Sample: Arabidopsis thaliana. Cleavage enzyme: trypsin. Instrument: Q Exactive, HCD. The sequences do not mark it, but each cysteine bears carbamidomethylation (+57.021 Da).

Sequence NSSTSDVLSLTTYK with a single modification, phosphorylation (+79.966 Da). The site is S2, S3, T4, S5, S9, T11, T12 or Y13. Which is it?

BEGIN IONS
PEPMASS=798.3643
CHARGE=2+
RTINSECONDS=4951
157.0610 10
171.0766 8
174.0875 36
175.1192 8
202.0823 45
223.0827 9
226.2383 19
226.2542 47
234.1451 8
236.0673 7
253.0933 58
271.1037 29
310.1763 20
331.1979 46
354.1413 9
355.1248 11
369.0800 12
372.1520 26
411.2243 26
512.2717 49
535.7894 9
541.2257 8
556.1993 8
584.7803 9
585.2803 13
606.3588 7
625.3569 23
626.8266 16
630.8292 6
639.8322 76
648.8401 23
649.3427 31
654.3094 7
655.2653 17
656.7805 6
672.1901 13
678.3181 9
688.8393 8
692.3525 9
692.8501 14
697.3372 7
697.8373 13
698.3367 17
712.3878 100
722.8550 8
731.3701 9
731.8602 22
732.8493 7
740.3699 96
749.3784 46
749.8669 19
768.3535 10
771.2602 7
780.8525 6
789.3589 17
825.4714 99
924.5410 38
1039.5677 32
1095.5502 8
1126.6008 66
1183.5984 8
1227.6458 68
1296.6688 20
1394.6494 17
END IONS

The modification lies on S3, hence NSS(ph)TSDVLSLTTYK. A modification at S3 accounts for b2 at 202.0823 and y12 at 1394.6494, whereas one at S2 does not. The modification must be on S3, not on T4, to fit b3 at 369.0800 and y11 at 1227.6458. The evidence from b3 at 369.0800, y10 at 1126.6008 and y11 at 1227.6458 fits S3 and not S5.

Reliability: probable, 95%
Fragment ions: a2 (174.09); b2 (202.08); b3-H3PO4 (271.10); y2 (310.18); b3 (369.08); b4-H3PO4 (372.15); y3 (411.22); y4 (512.27); y5 (625.36); y12-H3PO4++ (648.84); y12-H3PO4++ iso1 (649.34); b6 (672.19); y13-H3PO4++ (692.35); y13-H3PO4++ iso1 (692.85); y6 (712.39); p-H3PO4++ (749.38); b7 (771.26); p-H2O++ (789.36); y7 (825.47); y8 (924.54); y9 (1039.57); y10 (1126.60); y11 (1227.65); y12-H3PO4 (1296.67); y12 (1394.65)